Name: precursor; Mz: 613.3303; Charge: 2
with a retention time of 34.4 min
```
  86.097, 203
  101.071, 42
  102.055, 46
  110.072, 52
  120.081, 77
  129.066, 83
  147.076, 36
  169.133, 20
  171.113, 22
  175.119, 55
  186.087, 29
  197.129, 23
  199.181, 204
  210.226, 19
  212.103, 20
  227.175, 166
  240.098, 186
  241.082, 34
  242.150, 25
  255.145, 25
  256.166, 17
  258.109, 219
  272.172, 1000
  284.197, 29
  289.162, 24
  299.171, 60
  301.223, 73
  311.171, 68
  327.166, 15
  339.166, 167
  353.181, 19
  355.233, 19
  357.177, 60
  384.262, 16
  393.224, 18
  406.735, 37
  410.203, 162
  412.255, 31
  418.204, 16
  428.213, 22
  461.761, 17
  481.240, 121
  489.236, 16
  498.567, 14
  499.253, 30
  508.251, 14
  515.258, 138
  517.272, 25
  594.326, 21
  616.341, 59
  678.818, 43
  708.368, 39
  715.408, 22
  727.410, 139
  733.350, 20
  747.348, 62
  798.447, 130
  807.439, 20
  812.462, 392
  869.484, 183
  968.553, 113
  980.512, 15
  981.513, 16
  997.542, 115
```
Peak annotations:
y2 272.172
b2 258.109
imm(L/I) 86.097
b2-H2O 240.098
y9 869.484
b3-H2O 339.166
b4-H2O 410.203
y7 727.410
y5 515.258
y8 798.447
b5-H2O 481.240
y10 968.553
int. GA 129.066
b3 357.177
int. QVA 299.171
y1 175.119
a1 102.055
imm(Q) 101.071
b2-NH3 241.082
b5 499.253
int. ALV 284.197
int. VAA 242.150
y2-NH3 255.145
int. VA 171.113
b4 428.213
b6-H2O 594.326
int. VAAL 355.233
int. AAL 256.166
Best match: EQVAALVGADPR
Estimated confidence: high
Modifications: none
Error: -0.2 ppm
Intensity explained: 64%
Bonds covered: 7 of 11
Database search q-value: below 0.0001
Order not shown by the fragments: E1-Q2, L6-V7, G8-D10
Likely interfering peptide: APRPGEQDGREYHFVTVDAFR [z=4] - y3 393.224, y4 508.251, y6 708.368, y7 807.439

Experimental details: The sample analysed here came from Cupriavidus necator H16. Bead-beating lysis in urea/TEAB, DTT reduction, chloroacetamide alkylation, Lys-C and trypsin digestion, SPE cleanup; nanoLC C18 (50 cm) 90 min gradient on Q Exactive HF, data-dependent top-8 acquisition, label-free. Recorded for this sample: strain: H16 (DSM 428); genome: GCA_000009285.2; material: whole cells; setting: chemostat steady state; medium: minimal medium, ammonium limitation (fructose carbon source); dilution rate: 0.20 per hour. Protein cleavage by trypsin. Instrument: Q Exactive HF, HCD.